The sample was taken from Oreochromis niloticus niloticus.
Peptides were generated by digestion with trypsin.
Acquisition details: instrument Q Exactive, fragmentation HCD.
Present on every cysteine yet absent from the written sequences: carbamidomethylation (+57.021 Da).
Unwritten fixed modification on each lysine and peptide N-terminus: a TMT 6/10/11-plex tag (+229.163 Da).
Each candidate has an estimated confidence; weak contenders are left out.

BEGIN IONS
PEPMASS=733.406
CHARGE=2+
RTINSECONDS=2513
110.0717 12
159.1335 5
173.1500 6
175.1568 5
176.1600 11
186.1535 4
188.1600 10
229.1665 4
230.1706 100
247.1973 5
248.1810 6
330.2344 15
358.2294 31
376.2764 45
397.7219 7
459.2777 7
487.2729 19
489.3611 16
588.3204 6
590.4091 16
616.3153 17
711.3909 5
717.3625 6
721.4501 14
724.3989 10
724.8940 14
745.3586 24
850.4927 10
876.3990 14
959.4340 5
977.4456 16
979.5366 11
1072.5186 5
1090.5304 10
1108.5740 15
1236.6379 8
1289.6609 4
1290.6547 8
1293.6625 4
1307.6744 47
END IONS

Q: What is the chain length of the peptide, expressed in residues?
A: Length: 8 residues.

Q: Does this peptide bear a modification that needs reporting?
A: No modifications to list.

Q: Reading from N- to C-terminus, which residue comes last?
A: Lysine [K].

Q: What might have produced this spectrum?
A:
1. QEEEMTLK | 0.99

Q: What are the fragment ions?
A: 230.17 tag ion; 330.23 a1; 358.23 b1; 376.28 y1; 459.28 a2; 487.27 b2; 489.36 y2; 588.32 a3; 590.41 y3; 616.32 b3; 717.36 a4; 721.45 y4; 724.40 prec-H2O²⁺; 724.89 prec-NH3²⁺; 745.36 b4; 850.49 y5; 876.40 b5; 959.43 b6-H2O; 977.45 b6; 979.54 y6; 1072.52 b7-H2O; 1090.53 b7; 1108.57 y7

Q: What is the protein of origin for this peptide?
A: Myosin, heavy chain 11a, smooth muscle (MYH11, A0A669CGZ8), residues 857 to 864.